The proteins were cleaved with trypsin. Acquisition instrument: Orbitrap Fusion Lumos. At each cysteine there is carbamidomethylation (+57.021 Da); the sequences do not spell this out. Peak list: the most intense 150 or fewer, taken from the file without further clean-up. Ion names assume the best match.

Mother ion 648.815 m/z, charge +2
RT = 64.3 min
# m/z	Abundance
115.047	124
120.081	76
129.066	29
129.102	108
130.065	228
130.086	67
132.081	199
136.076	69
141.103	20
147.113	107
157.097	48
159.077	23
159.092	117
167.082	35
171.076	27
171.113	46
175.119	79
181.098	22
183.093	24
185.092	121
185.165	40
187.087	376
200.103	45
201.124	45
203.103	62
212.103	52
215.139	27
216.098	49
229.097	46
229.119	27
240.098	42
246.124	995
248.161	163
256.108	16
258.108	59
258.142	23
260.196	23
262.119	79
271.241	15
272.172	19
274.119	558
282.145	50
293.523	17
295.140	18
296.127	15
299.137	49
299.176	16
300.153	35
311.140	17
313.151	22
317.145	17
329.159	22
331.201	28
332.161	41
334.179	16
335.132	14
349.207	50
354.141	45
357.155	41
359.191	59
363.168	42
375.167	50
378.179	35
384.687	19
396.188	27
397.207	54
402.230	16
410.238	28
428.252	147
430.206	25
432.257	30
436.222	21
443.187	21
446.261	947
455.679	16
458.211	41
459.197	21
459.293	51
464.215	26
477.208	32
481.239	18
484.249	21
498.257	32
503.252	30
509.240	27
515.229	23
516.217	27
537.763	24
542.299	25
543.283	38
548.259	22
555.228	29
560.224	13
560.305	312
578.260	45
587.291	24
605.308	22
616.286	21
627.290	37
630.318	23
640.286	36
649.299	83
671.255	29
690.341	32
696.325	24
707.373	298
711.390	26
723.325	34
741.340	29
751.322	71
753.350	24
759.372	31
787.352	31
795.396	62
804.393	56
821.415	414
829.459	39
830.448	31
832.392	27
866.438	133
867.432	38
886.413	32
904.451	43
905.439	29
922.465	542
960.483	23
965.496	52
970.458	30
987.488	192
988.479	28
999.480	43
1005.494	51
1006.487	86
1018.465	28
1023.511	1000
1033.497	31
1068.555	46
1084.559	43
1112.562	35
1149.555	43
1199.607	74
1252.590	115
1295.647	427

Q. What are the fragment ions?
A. {"147.113": "y1", "248.161": "y2", "349.207": "y3", "446.261": "y4", "560.305": "y5", "707.373": "y6", "821.415": "y7", "922.465": "y8", "1023.511": "y9", "274.119": "b2", "375.167": "b3", "129.102": "y1-H2O", "130.086": "y1-NH3", "331.201": "y3-H2O", "428.252": "y4-H2O", "542.299": "y5-H2O", "543.283": "y5-NH3", "690.341": "y6-NH3", "804.393": "y7-NH3", "904.451": "y8-H2O", "905.439": "y8-NH3", "1005.494": "y9-H2O", "1006.487": "y9-NH3", "503.252": "y9-H2O++", "256.108": "b2-H2O", "357.155": "b3-H2O", "246.124": "a2", "185.092": "int(TT-H2O)", "203.103": "int(TT)", "212.103": "int(NP)", "216.098": "int(TN)", "262.119": "int(NF)", "282.145": "int(PTT-H2O)", "295.140": "int(NPT-H2O)", "299.137": "int(TTN-H2O)", "300.153": "int(PTT)", "313.151": "int(NPT)", "317.145": "int(TTN)", "363.168": "int(TNF)", "464.215": "int(TTNF)", "477.208": "int(TNFN)", "120.081": "imm(F)", "159.092": "imm(W)"}

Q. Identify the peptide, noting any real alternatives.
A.
1. SWTTNFNPTTK - 0.99

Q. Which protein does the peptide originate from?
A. Serine/threonine-protein phosphatase PGAM5, mitochondrial (g.17149, A0A1B6EXN2, Cuerna arida), residues 36 to 46.

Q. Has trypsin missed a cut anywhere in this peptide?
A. None present.

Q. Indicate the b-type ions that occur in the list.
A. b2 and b3.

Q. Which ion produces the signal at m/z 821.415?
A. The peak at m/z 821.415 belongs to y7, i.e. the last 7 residues (NFNPTTK), charge 1+.